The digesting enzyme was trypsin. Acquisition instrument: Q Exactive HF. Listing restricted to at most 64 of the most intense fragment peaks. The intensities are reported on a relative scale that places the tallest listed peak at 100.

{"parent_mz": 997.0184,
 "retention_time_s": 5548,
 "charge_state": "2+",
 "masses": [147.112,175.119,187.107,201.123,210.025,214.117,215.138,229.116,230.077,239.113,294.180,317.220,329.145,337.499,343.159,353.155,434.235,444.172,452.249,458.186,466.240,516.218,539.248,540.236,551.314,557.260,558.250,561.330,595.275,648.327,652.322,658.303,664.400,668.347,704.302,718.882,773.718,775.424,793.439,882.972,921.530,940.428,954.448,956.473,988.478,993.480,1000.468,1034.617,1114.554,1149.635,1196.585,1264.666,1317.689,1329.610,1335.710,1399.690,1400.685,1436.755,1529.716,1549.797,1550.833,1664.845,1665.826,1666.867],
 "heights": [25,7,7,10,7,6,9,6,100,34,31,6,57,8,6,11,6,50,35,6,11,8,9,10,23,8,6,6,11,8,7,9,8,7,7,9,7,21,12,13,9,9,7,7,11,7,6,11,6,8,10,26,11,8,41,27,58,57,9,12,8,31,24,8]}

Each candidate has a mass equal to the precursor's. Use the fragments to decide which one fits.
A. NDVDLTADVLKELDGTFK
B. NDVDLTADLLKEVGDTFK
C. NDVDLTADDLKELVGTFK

NDVDLTADDLKELVGTFK, labeled C. Counting the matched b and y ions gives 15 for A, 14 for B and 21 for C.

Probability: 0.90
Annotation:
y1 147.112
y2 294.180
y4 452.249
y5 551.314
y6 664.400
y7 793.439
y8 921.530
y9 1034.617
y10 1149.635
y11 1264.666
y12 1335.710
y13 1436.755
y13(2+) 718.882
y14(2+) 775.424
y15 1664.845
b2 230.077
b3 329.145
b4 444.172
b5 557.260
b6 658.303
b12 1329.610
y4-18 434.235
y12-18 1317.689
b5-18 539.248
b5-17 540.236
prec-17(2+) 988.478
DL-28 internal 201.123
LT internal 215.138
DL internal 229.116